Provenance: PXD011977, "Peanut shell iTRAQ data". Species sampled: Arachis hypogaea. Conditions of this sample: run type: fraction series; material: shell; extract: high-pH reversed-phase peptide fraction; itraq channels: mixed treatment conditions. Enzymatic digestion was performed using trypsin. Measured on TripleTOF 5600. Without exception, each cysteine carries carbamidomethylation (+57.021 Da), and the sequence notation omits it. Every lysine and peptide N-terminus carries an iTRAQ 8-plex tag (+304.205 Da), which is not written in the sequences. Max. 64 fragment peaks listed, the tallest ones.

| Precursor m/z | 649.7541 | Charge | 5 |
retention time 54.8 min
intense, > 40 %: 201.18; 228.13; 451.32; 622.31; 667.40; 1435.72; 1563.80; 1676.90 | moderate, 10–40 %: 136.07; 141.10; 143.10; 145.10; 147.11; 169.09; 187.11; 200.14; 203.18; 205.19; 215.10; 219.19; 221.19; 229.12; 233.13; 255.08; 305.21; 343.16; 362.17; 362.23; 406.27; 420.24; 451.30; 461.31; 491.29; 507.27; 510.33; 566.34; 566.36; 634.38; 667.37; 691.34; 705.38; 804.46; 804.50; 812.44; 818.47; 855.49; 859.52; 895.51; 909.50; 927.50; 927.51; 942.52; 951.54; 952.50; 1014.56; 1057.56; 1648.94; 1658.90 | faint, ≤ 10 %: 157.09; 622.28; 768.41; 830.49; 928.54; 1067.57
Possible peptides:
  SDNSTIN[+0.9840]RLEQLLNLDVSPYTDK, probability 50%
  SDN[+0.9840]STINRLEQLLNLDVSPYTDK, probability 30%
The peaks do not settle the modification site.
Measured neutral mass: 3243.734 Da
Fragment matches (top candidate): 451.32 = y1; 1563.80 = b11; 1676.90 = b12; 667.40 = y3; 1435.72 = b10; 566.34 = y2; 136.07 = Imm-Y; 909.50 = y5-18; 952.50 = b14^2+; 305.21 = whole tag; 507.27 = b2; 1057.56 = b16-18^2+; 927.51 = y5; 362.17 = internal PYT; 812.44 = y4-18